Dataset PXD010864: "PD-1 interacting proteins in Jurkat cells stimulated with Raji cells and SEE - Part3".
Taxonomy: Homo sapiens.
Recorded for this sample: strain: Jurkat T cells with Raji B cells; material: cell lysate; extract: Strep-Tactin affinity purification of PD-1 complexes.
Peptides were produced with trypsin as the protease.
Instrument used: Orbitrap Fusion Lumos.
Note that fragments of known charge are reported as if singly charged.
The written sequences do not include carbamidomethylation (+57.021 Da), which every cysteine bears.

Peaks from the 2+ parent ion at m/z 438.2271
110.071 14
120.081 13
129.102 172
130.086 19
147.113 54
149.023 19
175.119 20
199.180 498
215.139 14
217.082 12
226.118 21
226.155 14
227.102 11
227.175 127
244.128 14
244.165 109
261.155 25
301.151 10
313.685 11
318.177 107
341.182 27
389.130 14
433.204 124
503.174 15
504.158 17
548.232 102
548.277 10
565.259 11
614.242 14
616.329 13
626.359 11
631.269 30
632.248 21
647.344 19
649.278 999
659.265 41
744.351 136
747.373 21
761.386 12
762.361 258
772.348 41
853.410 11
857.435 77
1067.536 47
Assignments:
  147.113 y1 +K
  261.155 y2 +N
  318.177 y3 +G
  433.204 y4 +D
  548.232 y5 +D
  649.278 y6 +T
  762.361 y7 +L
  227.175 b2 +LL
  129.102 y1-H2O
  130.086 y1-NH3
  244.128 y2-NH3
  301.151 y3-NH3
  631.269 y6-H2O
  632.248 y6-NH3
  744.351 y7-H2O
  199.180 a2
  215.139 internal-LT
  217.082 internal-TD
  389.130 internal-TDDG
Likeliest peptide: LLTDDGNK
Confidence: confident, 99%
Competing matches: nothing close
Modified residues: none | Calculated monoisotopic mass: 874.4396 Da | Error: +0.0 ppm | Intensity explained: 82% | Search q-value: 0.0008 | From protein: 26S proteasome non-ATPase regulatory subunit 2 (PSMD2, Q13200) | Location: 390-397 | Taxon: Homo sapiens | Measured neutral mass: 874.440 Da | Order not fixed by the main ion series: none